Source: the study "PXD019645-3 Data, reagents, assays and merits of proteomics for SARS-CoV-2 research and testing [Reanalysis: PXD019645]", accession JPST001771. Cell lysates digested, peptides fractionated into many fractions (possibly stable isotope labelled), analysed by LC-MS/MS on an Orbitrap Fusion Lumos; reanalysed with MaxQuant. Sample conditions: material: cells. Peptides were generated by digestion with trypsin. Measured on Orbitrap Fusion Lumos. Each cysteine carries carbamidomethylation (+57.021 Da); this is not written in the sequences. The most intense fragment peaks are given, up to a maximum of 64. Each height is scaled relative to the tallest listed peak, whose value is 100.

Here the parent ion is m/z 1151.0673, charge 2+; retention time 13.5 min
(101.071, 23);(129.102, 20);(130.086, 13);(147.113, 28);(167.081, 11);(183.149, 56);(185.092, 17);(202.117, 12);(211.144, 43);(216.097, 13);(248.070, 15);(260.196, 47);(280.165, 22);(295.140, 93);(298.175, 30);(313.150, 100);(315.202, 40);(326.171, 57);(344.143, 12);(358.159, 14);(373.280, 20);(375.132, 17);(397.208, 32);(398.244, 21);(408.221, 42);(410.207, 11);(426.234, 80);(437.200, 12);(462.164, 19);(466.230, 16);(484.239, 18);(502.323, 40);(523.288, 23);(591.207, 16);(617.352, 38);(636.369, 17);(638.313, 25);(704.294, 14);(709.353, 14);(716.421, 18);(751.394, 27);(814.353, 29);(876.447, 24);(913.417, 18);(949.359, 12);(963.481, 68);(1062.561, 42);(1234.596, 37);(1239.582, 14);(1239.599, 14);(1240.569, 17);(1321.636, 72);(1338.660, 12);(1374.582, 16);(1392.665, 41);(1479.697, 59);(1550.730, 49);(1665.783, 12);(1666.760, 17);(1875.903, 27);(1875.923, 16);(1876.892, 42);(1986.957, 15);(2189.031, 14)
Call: IPSQPLDASASGDVSCVDEILK - 0.99
Formula: C97H161N25O37S
Theoretical neutral mass: 2300.1206 Da
Error: -0.2 ppm
Matched intensity: 83%
Backbone bonds with an ion: 19 of 21
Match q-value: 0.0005
Interpreted peaks:
internal-PSQ 313.150
internal-PSQ-H2O 295.140
b4 426.234
y12 1321.636
y8 963.481
y14 1479.697
internal-PLD 326.171
a2 183.149
y15 1550.730
y2 260.196
b2 211.144
y18 iso1 1876.892
y9 1062.561
b4-H2O 408.221
y13 1392.665
y4 502.323
y5 617.352
y11 1234.596
internal-PLDA 397.208
b3 298.175
y1 147.113
b7 751.394
y18 1875.903
internal-PSQPLD 638.313
y7 876.447
Q immonium 101.071
b5 523.288
b3-H2O 280.165
y1-H2O 129.102
y3 373.280
internal-DVSC 462.164
y6 716.421
internal-PLDAS 484.239
b17-H2O 1666.760
b6 636.369
internal-CVD 375.132
internal-PS 185.092
internal-SC 248.070
internal-DEI 358.159
b13 1239.582
internal-SQ 216.097
y1-NH3 130.086
b14 1338.660
internal-VDE 344.143
internal-PS-H2O 167.081